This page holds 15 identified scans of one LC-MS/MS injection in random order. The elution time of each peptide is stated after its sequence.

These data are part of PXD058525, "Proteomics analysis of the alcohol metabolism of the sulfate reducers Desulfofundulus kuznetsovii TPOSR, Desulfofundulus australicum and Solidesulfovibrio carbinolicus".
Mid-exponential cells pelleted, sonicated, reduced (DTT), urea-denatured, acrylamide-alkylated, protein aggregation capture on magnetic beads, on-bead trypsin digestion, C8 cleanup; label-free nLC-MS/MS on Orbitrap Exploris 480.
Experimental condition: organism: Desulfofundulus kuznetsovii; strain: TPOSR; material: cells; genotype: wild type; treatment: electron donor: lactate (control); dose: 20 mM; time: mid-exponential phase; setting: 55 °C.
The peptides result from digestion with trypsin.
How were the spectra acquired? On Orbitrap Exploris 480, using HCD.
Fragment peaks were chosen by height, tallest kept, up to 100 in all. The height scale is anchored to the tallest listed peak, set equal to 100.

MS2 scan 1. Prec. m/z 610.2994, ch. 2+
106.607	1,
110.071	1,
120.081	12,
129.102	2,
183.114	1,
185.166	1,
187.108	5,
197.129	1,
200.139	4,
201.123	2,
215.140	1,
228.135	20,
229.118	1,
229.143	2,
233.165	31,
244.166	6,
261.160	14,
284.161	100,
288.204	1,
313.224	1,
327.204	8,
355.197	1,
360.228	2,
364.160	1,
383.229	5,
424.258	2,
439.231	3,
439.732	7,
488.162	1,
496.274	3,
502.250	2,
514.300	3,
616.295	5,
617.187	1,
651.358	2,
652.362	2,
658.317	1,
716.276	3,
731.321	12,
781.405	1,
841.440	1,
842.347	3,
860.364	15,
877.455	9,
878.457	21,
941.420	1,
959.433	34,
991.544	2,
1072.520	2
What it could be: {"FIVEN[+0.9840]NEEPK": "95%"}
Matched peaks:
120.081 immonium F
129.102 y1-H2O+
233.165 a2+
244.166 y2+
261.160 b2+
355.197 y3-H2O+
360.228 b3+
488.162 internal-EN[+0.9840]NE
502.250 y4+
616.295 y5+
731.321 y6+
842.347 y7-H2O+
860.364 y7+
941.420 y8-H2O+
959.433 y8+
1072.520 y9+
Eluted at 13.4 min

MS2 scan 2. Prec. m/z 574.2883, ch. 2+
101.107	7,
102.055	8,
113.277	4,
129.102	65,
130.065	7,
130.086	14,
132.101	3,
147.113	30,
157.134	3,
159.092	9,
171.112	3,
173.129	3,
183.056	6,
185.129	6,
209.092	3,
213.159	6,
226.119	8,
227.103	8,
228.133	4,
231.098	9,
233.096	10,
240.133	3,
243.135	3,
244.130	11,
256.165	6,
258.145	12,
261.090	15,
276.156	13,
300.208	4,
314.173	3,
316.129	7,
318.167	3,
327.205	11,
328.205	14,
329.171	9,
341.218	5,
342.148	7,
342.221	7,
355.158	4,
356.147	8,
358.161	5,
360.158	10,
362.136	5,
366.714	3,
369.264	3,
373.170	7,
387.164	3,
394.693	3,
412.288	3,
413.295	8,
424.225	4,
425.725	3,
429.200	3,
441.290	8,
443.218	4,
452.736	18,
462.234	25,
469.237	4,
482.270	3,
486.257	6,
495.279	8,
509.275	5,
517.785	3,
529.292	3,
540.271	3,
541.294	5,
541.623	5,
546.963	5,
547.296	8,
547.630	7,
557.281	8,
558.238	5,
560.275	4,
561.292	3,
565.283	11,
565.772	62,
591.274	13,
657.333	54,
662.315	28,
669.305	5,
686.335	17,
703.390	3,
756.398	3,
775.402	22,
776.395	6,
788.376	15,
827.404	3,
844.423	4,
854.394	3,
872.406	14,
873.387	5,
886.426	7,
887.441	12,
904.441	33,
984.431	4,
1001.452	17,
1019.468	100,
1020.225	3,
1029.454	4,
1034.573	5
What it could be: {"KDELAEWEK": "99%"}
Matched peaks:
101.107 a1+
102.055 immonium E
129.102 y1-H2O+
130.086 y1-NH3+
147.113 y1+
157.134 internal-LA-CO
159.092 immonium W
185.129 internal-LA
226.119 b2-H2O+
227.103 b2-NH3+
243.135 internal-EL
244.130 b2+
258.145 y2-H2O+
276.156 y2+
314.173 internal-ELA
316.129 internal-EW
355.158 b3-H2O+
356.147 b3-NH3+
358.161 internal-DEL
373.170 b3+
387.164 internal-AEW
429.200 internal-DELA
462.234 y3+
486.257 b4+
540.271 b5-NH3+
565.283 prec-H2O++
565.772 prec-NH3++
591.274 y4+
662.315 y5+
669.305 b6-NH3+
686.335 b6+
775.402 y6+
844.423 a7+
854.394 b7-H2O+
872.406 b7+
886.426 y7-H2O+
904.441 y7+
984.431 b8-NH3+
1001.452 b8+
1019.468 y8+
Eluted at 14.8 min

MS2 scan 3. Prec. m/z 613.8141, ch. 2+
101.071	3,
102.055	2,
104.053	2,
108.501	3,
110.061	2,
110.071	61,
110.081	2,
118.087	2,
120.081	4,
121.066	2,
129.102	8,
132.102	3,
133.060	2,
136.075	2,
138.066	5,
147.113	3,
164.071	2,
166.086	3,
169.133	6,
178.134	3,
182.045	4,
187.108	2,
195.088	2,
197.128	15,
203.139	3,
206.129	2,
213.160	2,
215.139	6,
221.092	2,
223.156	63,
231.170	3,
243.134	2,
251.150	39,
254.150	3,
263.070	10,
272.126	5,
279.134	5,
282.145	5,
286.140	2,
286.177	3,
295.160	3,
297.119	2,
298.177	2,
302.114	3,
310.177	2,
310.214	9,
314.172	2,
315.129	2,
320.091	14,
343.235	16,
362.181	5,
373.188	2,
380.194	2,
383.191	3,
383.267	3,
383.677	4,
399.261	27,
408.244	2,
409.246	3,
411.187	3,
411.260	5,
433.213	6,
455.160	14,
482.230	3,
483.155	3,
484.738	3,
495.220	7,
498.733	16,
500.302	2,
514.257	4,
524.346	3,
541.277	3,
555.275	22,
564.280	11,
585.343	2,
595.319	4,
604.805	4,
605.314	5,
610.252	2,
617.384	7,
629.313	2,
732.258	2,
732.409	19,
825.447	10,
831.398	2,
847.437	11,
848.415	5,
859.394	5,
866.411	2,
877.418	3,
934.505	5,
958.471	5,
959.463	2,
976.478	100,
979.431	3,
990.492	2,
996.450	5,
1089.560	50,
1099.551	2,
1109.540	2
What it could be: {"HIEDDRVMLV": "99%"}
Matched peaks:
102.055 immonium E
104.053 immonium M
110.071 immonium H
118.087 y1+
213.160 y2-H2O+
215.139 internal-IE-CO
223.156 a2+
231.170 y2+
243.134 internal-IE
251.150 b2+
362.181 b3-H2O+
380.194 b3+
383.677 b6++
433.213 b7++
495.220 b4+
498.733 b8++
500.302 internal-RVML
555.275 b9++
604.805 prec-H2O++
610.252 b5+
617.384 y5+
732.409 y6+
847.437 y7+
958.471 y8-H2O+
976.478 y8+
979.431 b8-NH3+
996.450 b8+
1089.560 y9+
1109.540 b9+
Eluted at 18.9 min

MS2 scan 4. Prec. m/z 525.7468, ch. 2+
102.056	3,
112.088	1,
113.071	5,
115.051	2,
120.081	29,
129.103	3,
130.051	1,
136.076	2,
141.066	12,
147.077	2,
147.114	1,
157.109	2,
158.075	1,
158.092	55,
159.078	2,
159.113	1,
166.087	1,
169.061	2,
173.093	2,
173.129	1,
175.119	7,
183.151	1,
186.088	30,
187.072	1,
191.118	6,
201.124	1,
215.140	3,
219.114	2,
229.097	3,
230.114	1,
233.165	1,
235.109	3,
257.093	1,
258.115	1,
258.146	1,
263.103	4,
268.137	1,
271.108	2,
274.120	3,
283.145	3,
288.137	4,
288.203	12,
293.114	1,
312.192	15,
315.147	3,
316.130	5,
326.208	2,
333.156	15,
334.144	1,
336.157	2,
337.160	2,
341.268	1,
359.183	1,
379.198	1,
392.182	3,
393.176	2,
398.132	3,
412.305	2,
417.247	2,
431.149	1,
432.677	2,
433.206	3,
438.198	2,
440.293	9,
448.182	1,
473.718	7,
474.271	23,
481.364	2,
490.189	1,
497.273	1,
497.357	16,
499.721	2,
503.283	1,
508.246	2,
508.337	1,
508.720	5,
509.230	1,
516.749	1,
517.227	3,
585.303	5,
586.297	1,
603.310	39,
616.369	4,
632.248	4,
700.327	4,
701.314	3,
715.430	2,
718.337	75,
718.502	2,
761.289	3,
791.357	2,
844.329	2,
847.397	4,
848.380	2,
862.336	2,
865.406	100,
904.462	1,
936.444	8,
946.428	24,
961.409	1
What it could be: {"NAFDEGELR": "99%"}
Matched peaks:
102.056 immonium E
112.088 immonium R-NH3
120.081 immonium F
157.109 y1-H2O+
158.092 a2+
159.078 internal-EG-CO
169.061 b2-NH3+
175.119 y1+
186.088 b2+
187.072 internal-EG
191.118 internal-AF-CO
219.114 internal-AF
235.109 internal-FD-CO
263.103 internal-FD
288.203 y2+
315.147 b3-H2O+
316.130 b3-NH3+
333.156 b3+
417.247 y3+
433.206 y7++
448.182 b4+
474.271 y4+
585.303 y5-H2O+
603.310 y5+
700.327 y6-H2O+
701.314 y6-NH3+
718.337 y6+
847.397 y7-H2O+
848.380 y7-NH3+
865.406 y7+
936.444 y8+
Eluted at 15.5 min

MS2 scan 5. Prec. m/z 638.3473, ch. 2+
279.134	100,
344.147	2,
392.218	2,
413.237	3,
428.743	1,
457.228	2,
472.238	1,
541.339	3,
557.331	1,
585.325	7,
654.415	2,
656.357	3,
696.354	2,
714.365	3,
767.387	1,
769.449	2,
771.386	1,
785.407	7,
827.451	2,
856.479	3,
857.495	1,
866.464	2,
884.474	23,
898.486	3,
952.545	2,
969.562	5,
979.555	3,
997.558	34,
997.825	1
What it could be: {"LGLEKDEVIPY": "99%"}
Matched peaks:
279.134 y2+
344.147 internal-DEV
392.218 y3+
413.237 b4+
457.228 internal-DEVI
472.238 internal-KDEV
541.339 b5+
656.357 b6+
767.387 b7-H2O+
785.407 b7+
856.479 a8+
866.464 b8-H2O+
884.474 b8+
969.562 a9+
979.555 b9-H2O+
997.558 b9+
Eluted at 28.2 min

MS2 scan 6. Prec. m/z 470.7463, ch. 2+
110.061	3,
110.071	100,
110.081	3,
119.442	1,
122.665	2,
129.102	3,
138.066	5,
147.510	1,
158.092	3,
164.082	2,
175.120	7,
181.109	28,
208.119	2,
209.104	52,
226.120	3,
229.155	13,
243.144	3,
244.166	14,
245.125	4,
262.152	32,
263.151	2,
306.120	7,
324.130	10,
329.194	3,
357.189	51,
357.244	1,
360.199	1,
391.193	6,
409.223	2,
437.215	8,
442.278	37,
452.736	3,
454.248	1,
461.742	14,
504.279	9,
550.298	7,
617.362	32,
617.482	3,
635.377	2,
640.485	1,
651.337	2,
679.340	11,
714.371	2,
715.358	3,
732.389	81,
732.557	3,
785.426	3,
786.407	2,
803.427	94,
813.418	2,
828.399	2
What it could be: {"HADLLESR": "99%"}
Matched peaks:
110.071 immonium H
158.092 y1-NH3+
175.120 y1+
181.109 a2+
209.104 b2+
245.125 y2-NH3+
262.152 y2+
306.120 b3-H2O+
324.130 b3+
391.193 y3+
409.223 a4+
437.215 b4+
461.742 prec-H2O++
504.279 y4+
550.298 b5+
617.362 y5+
679.340 b6+
714.371 y6-H2O+
715.358 y6-NH3+
732.389 y6+
786.407 y7-NH3+
803.427 y7+
Eluted at 8.3 min

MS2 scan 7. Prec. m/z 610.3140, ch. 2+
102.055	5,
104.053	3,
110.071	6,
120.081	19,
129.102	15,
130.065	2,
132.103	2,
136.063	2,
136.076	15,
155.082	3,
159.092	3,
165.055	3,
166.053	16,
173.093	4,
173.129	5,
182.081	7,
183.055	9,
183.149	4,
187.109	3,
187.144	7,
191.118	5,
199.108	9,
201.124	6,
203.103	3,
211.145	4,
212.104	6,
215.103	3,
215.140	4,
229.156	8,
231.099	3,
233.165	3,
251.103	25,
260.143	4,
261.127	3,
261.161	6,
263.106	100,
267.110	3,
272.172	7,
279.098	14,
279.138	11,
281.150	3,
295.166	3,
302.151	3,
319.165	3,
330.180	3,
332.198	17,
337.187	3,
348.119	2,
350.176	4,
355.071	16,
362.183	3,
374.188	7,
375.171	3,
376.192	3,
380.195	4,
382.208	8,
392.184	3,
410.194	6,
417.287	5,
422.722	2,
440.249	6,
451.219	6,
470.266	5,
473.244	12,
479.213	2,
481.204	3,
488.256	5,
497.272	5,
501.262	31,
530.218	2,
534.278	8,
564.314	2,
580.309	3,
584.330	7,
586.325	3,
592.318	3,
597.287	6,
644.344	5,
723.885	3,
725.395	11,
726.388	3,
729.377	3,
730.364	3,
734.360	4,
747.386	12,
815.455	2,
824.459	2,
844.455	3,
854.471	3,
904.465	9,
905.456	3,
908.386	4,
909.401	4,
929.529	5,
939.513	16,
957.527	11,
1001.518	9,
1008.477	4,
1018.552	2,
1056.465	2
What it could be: {"MKNPYLPLPM[+15.9949]": "98%"}
Matched peaks:
102.055 y1-CH4SO+
104.053 immonium M
136.076 immonium Y
166.053 y1+
199.108 y2-CH4SO+
260.143 b2+
263.106 y2+
374.188 b3+
376.192 y3+
422.722 b7++
470.266 b8-H2O++
473.244 y4+
586.325 y5+
729.377 b6-H2O+
730.364 b6-NH3+
747.386 b6+
844.455 b7+
929.529 a8+
939.513 b8-H2O+
957.527 b8+
Eluted at 27.1 min

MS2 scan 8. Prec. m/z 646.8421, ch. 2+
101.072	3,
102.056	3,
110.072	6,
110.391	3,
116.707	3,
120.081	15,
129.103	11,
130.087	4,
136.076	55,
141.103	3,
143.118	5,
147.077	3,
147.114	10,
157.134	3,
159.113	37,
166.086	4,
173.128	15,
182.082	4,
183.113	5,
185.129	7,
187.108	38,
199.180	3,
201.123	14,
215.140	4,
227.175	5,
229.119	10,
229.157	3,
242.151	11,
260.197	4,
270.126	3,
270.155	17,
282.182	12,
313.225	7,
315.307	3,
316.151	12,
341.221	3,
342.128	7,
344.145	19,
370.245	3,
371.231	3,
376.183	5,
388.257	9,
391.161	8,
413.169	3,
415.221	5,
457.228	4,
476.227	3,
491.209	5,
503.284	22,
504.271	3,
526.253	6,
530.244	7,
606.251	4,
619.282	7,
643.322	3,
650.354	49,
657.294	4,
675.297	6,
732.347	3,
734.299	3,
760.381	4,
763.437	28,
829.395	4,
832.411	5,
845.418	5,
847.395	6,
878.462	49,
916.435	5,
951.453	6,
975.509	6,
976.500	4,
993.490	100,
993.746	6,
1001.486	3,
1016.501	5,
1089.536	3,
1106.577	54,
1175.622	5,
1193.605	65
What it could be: {"VSLDDLFN[+0.9840]QIK": "99%"}
Matched peaks:
101.072 immonium Q
120.081 immonium F
129.103 y1-H2O+
130.087 y1-NH3+
147.114 y1+
159.113 a2+
173.128 internal-SL-CO
183.113 internal-SL-H2O
187.108 b2+
201.123 internal-SL
229.119 internal-LD
242.151 internal-QI
260.197 y2+
282.182 b3-H2O+
316.151 internal-SLD
344.145 internal-LDD
370.245 y3-H2O+
371.231 y3-NH3+
388.257 y3+
391.161 internal-FN[+0.9840]Q
415.221 b4+
457.228 internal-LDDL
503.284 y4+
530.244 b5+
650.354 y5+
763.437 y6+
878.462 y7+
993.490 y8+
1089.536 y9-NH3+
1106.577 y9+
1193.605 y10+
Eluted at 42.2 min

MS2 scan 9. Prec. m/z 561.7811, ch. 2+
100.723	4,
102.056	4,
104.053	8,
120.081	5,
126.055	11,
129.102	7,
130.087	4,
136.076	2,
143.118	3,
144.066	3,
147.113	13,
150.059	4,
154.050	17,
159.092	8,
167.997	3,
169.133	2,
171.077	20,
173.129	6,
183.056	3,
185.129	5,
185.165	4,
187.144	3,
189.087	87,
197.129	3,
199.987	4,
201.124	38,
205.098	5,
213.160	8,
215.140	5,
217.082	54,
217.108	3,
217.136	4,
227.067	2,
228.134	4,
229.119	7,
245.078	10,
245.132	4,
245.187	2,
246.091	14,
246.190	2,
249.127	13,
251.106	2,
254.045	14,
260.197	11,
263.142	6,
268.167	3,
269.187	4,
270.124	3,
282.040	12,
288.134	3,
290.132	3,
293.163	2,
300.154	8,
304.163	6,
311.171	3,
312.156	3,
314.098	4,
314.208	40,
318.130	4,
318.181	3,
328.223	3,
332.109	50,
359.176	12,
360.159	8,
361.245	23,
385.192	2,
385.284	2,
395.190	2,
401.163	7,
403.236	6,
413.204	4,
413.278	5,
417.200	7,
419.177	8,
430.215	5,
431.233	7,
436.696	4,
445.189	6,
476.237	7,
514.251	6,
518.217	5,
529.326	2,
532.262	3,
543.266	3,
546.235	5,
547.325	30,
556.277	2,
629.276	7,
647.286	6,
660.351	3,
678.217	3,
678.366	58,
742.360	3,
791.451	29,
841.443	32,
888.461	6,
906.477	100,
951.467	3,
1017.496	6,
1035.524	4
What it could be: {"SEDIMWTIK": "99%"}
Matched peaks:
102.056 immonium E
104.053 immonium M
129.102 y1-H2O+
130.087 y1-NH3+
147.113 y1+
159.092 immonium W
187.144 internal-TI-CO
189.087 a2+
197.129 internal-TI-H2O
201.124 internal-DI-CO
215.140 internal-TI
217.082 b2+
217.136 internal-IM-CO
227.067 internal-ED-H2O
229.119 internal-DI
245.078 internal-ED
245.132 internal-IM
260.197 y2+
270.124 internal-WT-H2O
288.134 internal-WT
290.132 internal-MW-CO
314.098 b3-H2O+
318.130 internal-MW
332.109 b3+
360.159 internal-DIM
361.245 y3+
401.163 internal-MWT-H2O
417.200 a4+
419.177 internal-MWT
445.189 b4+
532.262 internal-IMWT
546.235 internal-DIMW
547.325 y4+
660.351 y5-H2O+
678.366 y5+
791.451 y6+
888.461 y7-H2O+
906.477 y7+
1035.524 y8+
Eluted at 28.6 min

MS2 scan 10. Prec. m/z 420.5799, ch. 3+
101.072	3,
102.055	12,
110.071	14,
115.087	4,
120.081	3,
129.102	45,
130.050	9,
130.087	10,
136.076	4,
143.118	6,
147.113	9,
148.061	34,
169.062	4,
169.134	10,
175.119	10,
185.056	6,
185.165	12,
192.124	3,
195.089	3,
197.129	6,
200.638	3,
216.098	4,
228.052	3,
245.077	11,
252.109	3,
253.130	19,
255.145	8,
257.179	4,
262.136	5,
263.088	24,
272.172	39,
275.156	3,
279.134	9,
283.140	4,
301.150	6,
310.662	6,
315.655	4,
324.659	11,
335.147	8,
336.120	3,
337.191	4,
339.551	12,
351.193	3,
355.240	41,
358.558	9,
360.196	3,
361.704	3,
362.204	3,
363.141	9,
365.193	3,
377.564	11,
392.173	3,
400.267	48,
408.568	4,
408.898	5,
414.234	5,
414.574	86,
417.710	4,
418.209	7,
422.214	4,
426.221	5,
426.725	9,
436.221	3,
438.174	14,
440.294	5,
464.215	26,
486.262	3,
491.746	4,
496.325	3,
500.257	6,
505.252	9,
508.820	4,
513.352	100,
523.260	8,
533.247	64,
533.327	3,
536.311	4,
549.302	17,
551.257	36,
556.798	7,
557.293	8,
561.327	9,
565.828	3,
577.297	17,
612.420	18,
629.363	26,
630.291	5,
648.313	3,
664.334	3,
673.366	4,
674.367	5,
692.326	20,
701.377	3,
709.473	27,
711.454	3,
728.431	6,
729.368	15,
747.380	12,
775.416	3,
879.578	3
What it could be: {"EGGHGIPVIKPR": "99%"}
Matched peaks:
102.055 a1+
110.071 immonium H
169.062 b2-H2O+
169.134 internal-PV-CO
175.119 y1+
192.124 y3-NH3++
195.089 internal-GH
197.129 internal-PV
200.638 y3++
216.098 a3+
252.109 internal-GGH
255.145 y2-NH3+
257.179 y4++
272.172 y2+
315.655 b7-H2O++
324.659 b7++
339.551 y9+++
355.240 y6++
358.558 y10+++
363.141 b4-H2O+
365.193 internal-GHGI
377.564 y11+++
400.267 y3+
414.574 prec-H2O+++
438.174 b5+
440.294 y8++
496.325 y4-NH3+
508.820 y9++
513.352 y4+
523.260 a6+
533.247 b6-H2O+
551.257 b6+
612.420 y5+
648.313 b7+
709.473 y6+
729.368 b8-H2O+
747.380 b8+
879.578 y8+
Eluted at 9.1 min

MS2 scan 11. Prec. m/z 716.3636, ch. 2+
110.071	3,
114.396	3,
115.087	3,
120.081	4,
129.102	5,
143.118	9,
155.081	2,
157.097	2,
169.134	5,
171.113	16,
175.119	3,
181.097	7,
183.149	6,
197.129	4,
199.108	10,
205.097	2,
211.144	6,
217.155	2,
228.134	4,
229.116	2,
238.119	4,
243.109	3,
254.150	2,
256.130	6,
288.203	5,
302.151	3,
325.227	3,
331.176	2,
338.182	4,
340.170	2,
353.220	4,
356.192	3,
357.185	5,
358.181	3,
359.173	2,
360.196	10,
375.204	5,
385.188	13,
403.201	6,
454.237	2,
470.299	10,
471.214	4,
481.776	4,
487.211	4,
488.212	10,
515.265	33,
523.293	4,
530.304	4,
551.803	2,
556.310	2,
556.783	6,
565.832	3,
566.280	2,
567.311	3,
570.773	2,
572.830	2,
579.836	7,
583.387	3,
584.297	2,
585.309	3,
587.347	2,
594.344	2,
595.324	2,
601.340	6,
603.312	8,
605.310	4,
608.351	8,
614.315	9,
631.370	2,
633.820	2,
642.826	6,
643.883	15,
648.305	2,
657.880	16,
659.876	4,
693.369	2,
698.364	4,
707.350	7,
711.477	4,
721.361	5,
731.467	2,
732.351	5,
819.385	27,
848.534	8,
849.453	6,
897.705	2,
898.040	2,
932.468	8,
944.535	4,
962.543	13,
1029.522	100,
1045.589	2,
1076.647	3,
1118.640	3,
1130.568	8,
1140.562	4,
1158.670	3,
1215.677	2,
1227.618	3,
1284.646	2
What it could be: {"FGPTPISEGEEIR": "99%"}
Matched peaks:
120.081 immonium F
155.081 internal-GP
171.113 internal-PT-CO
175.119 y1+
181.097 internal-PT-H2O
183.149 internal-PI-CO
199.108 internal-PT
205.097 b2+
211.144 internal-PI
238.119 internal-GPT-H2O
256.130 internal-GPT
288.203 y2+
302.151 b3+
375.204 a4+
385.188 b4-H2O+
403.201 b4+
515.265 y9++
556.783 y10-H2O++
595.324 b6-H2O+
603.312 y5+
605.310 y11-H2O++
614.315 y11++
633.820 y12-H2O++
642.826 y12++
707.350 prec-H2O++
732.351 y6+
819.385 y7+
932.468 y8+
1029.522 y9+
1130.568 y10+
1227.618 y11+
1284.646 y12+
Eluted at 21.4 min

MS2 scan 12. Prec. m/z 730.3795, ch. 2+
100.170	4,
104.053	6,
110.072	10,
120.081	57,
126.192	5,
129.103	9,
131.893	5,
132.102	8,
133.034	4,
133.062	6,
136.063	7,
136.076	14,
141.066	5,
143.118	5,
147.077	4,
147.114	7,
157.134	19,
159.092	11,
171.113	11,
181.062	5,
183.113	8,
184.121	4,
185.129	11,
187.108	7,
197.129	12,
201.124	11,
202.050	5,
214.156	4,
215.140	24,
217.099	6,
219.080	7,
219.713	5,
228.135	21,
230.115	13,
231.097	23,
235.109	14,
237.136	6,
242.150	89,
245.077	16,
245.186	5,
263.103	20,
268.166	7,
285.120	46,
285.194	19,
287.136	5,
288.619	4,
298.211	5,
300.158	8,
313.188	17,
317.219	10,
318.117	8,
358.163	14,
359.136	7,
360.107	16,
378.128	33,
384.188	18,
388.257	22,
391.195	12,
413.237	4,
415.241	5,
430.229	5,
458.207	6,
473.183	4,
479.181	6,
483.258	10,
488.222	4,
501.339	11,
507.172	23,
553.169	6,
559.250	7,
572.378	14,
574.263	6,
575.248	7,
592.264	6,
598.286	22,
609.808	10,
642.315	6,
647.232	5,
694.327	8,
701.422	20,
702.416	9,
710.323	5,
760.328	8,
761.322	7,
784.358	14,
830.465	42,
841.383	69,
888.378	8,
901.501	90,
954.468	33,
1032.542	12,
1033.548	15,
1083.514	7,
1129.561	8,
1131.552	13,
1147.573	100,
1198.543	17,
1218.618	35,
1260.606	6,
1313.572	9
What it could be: {"AGLAN[+0.9840]MAEEALAGLK": "99%"}
Matched peaks:
104.053 immonium M
129.103 y1-H2O+
147.114 y1+
214.156 a3+
242.150 b3+
285.194 a4+
300.158 internal-LAN[+0.9840]
313.188 b4+
317.219 y3+
388.257 y4+
501.339 y5+
559.250 b6+
572.378 y6+
609.808 y12++
701.422 y7+
830.465 y8+
888.378 b9+
901.501 y9+
1032.542 y10+
1033.548 y10+ iso1
1129.561 y11-H2O+
1147.573 y11+
1218.618 y12+
Eluted at 34.8 min

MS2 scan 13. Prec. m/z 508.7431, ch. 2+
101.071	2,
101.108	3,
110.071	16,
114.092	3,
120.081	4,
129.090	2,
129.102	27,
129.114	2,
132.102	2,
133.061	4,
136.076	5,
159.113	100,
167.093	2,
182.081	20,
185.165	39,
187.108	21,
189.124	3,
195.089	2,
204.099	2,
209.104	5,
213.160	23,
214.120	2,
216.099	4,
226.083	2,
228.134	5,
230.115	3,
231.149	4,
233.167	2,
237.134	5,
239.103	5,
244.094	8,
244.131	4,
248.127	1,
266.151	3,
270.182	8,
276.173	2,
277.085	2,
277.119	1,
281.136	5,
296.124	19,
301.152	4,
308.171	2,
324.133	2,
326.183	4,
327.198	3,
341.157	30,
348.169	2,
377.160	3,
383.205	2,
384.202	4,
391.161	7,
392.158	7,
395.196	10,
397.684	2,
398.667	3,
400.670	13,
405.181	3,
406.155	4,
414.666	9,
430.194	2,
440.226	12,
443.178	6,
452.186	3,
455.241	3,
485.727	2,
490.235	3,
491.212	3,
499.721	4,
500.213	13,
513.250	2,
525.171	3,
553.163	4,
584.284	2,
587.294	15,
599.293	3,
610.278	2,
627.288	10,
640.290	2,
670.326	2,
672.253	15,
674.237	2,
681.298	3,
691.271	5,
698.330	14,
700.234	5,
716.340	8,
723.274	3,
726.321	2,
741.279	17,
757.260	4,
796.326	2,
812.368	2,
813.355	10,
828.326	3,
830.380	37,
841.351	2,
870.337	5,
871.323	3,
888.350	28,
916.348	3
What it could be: {"SVNEFVHAN": "99%"}
Matched peaks:
110.071 immonium H
120.081 immonium F
133.061 y1+
159.113 a2+
187.108 b2+
204.099 y2+
301.152 b3+
308.171 internal-VHA
324.133 y3-NH3+
341.157 y3+
384.202 internal-FVH
391.161 internal-NEF
430.194 b4+
440.226 y4+
455.241 internal-FVHA
513.250 internal-EFVH
587.294 y5+
698.330 y6-H2O+
716.340 y6+
812.368 y7-H2O+
813.355 y7-NH3+
830.380 y7+
Eluted at 12.7 min

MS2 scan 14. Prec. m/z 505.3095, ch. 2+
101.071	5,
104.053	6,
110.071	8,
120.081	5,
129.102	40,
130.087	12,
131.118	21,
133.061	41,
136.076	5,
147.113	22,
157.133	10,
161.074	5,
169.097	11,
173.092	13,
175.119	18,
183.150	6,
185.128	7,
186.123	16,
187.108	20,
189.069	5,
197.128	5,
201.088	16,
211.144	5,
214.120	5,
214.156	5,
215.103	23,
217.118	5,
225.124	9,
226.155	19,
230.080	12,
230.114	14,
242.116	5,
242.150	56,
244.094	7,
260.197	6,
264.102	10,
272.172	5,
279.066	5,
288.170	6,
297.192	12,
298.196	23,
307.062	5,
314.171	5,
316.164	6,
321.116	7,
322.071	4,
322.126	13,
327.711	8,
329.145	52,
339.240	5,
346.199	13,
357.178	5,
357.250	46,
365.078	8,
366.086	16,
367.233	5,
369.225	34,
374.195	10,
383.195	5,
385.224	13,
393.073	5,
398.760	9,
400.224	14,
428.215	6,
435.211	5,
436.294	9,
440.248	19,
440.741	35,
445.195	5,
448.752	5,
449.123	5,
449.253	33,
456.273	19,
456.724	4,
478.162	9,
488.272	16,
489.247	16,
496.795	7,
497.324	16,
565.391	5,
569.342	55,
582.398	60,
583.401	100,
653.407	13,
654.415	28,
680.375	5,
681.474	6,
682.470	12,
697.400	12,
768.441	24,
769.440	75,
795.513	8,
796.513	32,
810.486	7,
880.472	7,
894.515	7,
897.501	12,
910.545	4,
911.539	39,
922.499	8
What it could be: {"VDNVPKPIK": "99%"}
Matched peaks:
129.102 y1-H2O+
130.087 y1-NH3+
147.113 y1+
187.108 a2+
215.103 b2+
260.197 y2+
329.145 b3+
339.240 y3-H2O+
357.250 y3+
428.215 b4+
496.795 prec-NH3++
582.398 y5+
795.513 y7+
910.545 y8+
Eluted at 10.9 min

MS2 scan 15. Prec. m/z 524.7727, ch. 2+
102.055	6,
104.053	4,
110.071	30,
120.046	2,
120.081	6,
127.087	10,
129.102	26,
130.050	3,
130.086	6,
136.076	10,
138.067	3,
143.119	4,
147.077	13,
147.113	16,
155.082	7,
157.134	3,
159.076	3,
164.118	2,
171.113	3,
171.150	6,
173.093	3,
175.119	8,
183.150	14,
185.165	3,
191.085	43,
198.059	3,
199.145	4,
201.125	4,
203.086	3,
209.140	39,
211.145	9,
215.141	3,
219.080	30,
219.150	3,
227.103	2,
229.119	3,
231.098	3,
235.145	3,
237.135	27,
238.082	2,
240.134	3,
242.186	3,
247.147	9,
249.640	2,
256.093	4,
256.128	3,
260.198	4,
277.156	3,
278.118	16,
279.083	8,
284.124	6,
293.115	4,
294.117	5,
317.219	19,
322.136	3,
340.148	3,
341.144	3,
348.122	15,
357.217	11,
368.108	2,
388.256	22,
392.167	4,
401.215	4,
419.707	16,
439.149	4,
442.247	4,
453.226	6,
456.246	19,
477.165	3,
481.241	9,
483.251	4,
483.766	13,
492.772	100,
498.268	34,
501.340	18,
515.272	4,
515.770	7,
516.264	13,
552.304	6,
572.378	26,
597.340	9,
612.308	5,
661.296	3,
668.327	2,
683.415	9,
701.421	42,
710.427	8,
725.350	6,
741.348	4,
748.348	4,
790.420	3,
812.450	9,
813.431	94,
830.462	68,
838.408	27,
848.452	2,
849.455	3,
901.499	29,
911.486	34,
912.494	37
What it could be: {"M[+15.9949]AEEALAGLK": "99%"}
Matched peaks:
102.055 immonium E
104.053 immonium M
120.046 a1+
129.102 y1-H2O+
130.086 y1-NH3+
143.119 internal-GL-CO
147.113 y1+
155.082 b2-CH4SO+
171.113 internal-GL
191.085 a2+
219.080 b2+
242.186 y2-H2O+
260.198 y2+
284.124 b3-CH4SO+
317.219 y3+
348.122 b3+
388.256 y4+
442.247 y9-H2O++
477.165 b4+
492.772 prec-CH4SO++
501.340 y5+
515.770 prec-H2O++
572.378 y6+
668.327 b7-CH4SO+
683.415 y7-H2O+
701.421 y7+
725.350 b8-CH4SO+
812.450 y8-H2O+
813.431 y8-NH3+
830.462 y8+
901.499 y9+
Eluted at 14.5 min